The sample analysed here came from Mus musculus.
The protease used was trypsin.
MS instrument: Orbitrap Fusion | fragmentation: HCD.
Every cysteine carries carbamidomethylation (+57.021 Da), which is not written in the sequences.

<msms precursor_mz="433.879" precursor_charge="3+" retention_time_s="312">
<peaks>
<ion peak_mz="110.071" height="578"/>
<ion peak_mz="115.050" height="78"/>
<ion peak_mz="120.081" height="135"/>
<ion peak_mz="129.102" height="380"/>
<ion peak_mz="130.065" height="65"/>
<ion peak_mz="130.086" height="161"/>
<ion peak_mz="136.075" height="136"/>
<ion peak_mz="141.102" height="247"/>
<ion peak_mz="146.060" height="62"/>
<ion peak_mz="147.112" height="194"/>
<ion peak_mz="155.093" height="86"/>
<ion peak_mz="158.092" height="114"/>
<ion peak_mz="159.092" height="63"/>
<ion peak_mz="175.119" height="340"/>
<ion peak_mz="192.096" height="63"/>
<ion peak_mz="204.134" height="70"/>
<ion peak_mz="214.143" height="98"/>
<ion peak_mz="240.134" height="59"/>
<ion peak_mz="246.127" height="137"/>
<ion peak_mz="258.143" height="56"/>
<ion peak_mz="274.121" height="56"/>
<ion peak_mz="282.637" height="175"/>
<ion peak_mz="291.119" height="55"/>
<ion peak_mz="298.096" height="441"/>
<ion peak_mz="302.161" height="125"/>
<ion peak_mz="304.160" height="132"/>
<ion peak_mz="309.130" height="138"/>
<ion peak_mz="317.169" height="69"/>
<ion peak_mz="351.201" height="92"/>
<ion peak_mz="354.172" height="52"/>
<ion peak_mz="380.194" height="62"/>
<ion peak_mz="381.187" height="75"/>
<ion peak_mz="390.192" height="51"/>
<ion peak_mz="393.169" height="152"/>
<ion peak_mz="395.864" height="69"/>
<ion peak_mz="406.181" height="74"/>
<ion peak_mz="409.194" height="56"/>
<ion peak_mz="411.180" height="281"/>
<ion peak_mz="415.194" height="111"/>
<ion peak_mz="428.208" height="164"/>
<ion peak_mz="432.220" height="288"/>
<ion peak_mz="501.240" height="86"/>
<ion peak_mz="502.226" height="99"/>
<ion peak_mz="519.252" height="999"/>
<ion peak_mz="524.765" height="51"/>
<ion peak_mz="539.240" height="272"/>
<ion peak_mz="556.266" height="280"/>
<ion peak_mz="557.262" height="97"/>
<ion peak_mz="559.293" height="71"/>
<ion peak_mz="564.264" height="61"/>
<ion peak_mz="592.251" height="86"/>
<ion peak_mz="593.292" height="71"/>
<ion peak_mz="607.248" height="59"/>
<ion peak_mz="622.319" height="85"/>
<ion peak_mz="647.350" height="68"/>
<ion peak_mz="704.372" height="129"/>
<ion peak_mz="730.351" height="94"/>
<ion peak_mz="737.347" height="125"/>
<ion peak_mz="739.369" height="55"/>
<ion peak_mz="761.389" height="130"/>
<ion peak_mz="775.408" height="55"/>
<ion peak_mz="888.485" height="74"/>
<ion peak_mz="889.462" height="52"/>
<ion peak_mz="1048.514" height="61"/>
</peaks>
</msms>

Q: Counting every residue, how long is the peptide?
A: Residues: 9.

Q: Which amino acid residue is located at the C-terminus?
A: Arginine [R].

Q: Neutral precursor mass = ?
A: 1298.615 Da, where the mass equals 3 times (m/z − 1.00728).

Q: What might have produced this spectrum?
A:
- HCIQK[+114.0429]SQER - 0.99

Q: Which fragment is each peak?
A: Imm-H at 110.07, y1-NH3 at 158.09, y1 at 175.12, int(CI-CO) at 246.13, int(CI) at 274.12, b2 at 298.10, y2 at 304.16, b3-H2O at 393.17, b3 at 411.18, y3-NH3 at 415.19, parent-NH3^3 at 428.21, y3 at 432.22, y4-H2O at 501.24, y4-NH3 at 502.23, y4 at 519.25, b4 at 539.24, y5 at 761.39

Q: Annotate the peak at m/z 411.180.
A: Peak at m/z 411.180, assigned b3: the first 3 residues (HCI), charge 1+.

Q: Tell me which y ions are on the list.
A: y1, y2, y3, y4 and y5.

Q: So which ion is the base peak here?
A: m/z 519.252 is assigned as y4, that is, the last 4 residues (SQER), charge 1+.

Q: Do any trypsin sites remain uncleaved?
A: Zero.